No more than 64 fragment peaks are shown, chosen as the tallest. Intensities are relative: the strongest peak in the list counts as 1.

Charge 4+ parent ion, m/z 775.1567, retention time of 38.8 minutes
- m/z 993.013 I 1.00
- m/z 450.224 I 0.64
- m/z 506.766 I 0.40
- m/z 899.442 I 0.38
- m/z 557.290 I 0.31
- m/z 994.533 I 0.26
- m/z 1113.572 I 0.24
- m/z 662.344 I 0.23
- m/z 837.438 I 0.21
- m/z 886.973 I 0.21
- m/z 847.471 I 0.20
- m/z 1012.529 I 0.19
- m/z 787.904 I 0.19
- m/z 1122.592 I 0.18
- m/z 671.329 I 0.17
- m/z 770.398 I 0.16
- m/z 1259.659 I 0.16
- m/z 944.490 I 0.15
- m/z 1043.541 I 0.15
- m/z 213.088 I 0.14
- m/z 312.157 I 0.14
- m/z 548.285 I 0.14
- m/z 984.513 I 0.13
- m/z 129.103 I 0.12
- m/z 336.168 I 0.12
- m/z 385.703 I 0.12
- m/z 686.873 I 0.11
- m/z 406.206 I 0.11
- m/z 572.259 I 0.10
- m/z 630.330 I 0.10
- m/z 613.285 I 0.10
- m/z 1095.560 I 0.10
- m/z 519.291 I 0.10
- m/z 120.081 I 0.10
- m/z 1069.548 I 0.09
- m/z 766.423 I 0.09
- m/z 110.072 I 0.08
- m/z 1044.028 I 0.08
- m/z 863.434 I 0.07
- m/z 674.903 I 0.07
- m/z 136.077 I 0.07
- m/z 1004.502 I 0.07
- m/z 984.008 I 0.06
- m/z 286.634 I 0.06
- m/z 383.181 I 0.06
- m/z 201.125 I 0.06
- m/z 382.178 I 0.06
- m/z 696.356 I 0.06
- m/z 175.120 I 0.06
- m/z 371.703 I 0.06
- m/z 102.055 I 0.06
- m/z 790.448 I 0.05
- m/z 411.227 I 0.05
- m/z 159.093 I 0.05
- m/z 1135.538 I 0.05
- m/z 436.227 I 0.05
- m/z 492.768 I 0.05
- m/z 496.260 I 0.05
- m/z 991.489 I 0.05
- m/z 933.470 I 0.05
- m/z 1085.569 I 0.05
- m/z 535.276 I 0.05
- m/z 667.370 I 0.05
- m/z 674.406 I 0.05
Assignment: YRHDVVELTPDVVSDIHQFGGTILGSSR 0.99
Modified residues: none
Precursor error: +11.2 ppm
Matched intensity: 86%
Source protein: ATP-dependent 6-phosphofructokinase (pfkA, Q72AD6)
Protein's organism: Nitratidesulfovibrio vulgaris
Observed mass: 3096.598 Da
Labelled peaks:
m/z 993.01: y19^2+
m/z 450.22: b7^2+
m/z 506.77: b8^2+
m/z 899.44: b7
m/z 557.29: b9^2+
m/z 994.53: y10
m/z 1113.57: b9
m/z 662.34: y19^3+
m/z 837.44: y16^2+
m/z 886.97: y17^2+
m/z 847.47: y9
m/z 1012.53: b8
m/z 787.90: y15^2+
m/z 1122.59: y11
m/z 671.33: b5
m/z 770.40: b6
m/z 1259.66: y12
m/z 944.49: y18^2+
m/z 1043.54: y20^2+
m/z 213.09: int(PD)
m/z 312.16: int(PDV)
m/z 548.29: b9-H2O^2+
m/z 984.51: y19-H2O^2+ 13C
m/z 336.17: b5^2+
m/z 385.70: b6^2+
m/z 686.87: y13^2+
m/z 406.21: y4
m/z 572.26: b4
m/z 630.33: y12^2+
m/z 613.29: int(PDVVSD)
m/z 1095.56: b9-H2O
m/z 519.29: y5
m/z 120.08: F immonium
m/z 110.07: H immonium
m/z 1044.03: b18-NH3^2+
m/z 863.43: b15^2+
m/z 136.08: Y immonium
m/z 984.01: y19-H2O^2+
m/z 286.63: b4^2+
m/z 175.12: y1
m/z 102.06: E immonium
m/z 790.45: y8
m/z 411.23: int(PDVV)

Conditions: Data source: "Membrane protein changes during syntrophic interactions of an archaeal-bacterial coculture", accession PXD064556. Organisms in this study: Nitratidesulfovibrio vulgaris str. Hildenborough and Methanococcus maripaludis S2. Experimental condition: material: whole cells; medium: CCMA medium, anaerobic, 37 °C; time: stationary phase. Peptides were produced with trypsin as the protease. Instrument: Orbitrap Exploris 480; fragmentation: HCD.